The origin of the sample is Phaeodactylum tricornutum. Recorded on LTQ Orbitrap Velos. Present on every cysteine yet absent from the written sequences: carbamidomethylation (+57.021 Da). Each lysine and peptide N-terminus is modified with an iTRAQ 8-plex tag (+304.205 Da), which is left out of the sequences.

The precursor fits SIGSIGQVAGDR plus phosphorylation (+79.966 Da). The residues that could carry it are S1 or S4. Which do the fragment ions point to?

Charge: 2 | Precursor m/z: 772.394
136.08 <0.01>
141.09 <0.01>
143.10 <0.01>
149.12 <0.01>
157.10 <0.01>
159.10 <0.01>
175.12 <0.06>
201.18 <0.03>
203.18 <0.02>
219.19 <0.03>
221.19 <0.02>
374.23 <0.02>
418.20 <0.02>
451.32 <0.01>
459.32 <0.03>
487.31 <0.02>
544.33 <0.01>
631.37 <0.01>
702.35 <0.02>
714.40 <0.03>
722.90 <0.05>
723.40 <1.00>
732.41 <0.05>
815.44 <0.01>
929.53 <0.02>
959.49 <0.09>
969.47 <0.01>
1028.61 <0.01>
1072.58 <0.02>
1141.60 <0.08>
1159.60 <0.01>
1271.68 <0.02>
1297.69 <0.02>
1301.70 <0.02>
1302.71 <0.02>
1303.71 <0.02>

Putting the modification on S1 matches y10 at 959.49 and y11 at 1072.58; putting it on S4 does not. S1 bears the modification, and the peptide is S[Phospho]IGSIGQVAGDR.

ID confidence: 0.99
Assignments:
175.12  y1
418.20  y4
702.35  y7
815.44  y8
959.49  y10
1072.58  y11
487.31  b2-H3PO4
631.37  b4-H3PO4
929.53  b7-H3PO4
1028.61  b8-H3PO4
1271.68  b11-H3PO4
723.40  precursor-H3PO4++